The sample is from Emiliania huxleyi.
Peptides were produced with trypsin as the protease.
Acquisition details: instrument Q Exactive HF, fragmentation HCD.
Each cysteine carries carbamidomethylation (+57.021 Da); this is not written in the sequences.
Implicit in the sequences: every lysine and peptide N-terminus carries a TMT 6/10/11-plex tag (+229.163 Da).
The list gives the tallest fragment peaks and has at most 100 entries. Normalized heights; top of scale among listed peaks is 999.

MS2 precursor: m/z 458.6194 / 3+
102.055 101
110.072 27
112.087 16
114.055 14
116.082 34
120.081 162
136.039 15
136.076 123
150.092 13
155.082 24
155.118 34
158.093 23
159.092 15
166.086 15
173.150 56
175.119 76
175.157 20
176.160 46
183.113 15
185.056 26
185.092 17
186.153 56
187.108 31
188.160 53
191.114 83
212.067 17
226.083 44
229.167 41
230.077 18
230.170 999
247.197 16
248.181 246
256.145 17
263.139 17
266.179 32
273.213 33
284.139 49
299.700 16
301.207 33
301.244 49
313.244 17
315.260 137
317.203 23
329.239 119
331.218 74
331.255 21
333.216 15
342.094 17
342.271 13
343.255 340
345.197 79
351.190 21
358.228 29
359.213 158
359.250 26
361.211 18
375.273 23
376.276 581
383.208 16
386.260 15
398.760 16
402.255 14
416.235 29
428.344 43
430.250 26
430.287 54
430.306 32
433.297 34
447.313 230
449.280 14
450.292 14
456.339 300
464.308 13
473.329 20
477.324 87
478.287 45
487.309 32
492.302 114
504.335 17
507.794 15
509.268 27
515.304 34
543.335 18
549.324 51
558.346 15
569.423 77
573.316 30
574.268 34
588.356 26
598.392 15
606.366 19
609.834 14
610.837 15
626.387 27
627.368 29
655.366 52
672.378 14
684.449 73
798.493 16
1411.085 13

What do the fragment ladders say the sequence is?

Precursor record: m/z 458.6194 | charge 3+ | neutral mass 1372.836 Da.

Here is the b series, read from the N-terminus and starting from a proton (1.007):
b1 343.255: +342.248 = L/I with the terminal +229.16
b2 456.339: +113.084 = L/I
b3 569.423: +113.084 = L/I
b4 684.449: +115.026 = D
b5 798.493: +114.044 = N
Final b -> MH+ less water: 557.34 = a gap that this step does not resolve

The steps fix LLLDN<557.34>, where a mass stands for residues that they leave open. L stands for leucine or isoleucine, which have the same mass.

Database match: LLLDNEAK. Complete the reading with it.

- EAK[TMT6plex]: calculated 557.338, observed 557.34
The peptide's calculated mass is 1372.833 Da.

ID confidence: 99%
Fragment ions: 102.055 -> imm. E; 230.170 -> whole tag; 315.260 -> a1; 343.255 -> b1; 359.250 -> y1-NH3; 376.276 -> y1; 428.344 -> a2; 430.287 -> y2-NH3; 447.313 -> y2; 456.339 -> b2; 558.346 -> y3-H2O; 569.423 -> b3; 684.449 -> b4; 798.493 -> b5